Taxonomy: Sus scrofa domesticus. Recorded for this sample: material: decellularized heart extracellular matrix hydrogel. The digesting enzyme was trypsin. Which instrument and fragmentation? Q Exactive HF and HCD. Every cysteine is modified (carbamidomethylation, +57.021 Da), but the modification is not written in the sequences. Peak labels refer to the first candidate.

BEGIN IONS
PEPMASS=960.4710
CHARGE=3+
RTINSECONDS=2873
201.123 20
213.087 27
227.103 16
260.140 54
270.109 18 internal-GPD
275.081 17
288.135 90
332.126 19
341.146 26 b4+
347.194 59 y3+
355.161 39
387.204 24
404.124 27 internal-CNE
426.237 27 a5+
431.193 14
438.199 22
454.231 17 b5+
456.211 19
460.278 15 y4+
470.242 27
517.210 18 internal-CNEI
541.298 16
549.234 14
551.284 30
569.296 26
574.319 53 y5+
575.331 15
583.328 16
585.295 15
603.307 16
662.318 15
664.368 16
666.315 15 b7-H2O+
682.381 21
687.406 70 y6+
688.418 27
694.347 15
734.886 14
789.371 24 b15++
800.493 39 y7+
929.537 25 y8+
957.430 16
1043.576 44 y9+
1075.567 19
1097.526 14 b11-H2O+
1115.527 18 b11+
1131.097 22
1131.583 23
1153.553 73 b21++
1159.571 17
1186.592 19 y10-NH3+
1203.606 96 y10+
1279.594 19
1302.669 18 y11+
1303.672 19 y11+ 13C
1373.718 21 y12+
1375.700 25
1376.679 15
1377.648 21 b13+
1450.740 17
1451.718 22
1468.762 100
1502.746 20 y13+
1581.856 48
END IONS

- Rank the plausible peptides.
  AGPDLTESEKSYVEAVCNEIINIAEK (0.99)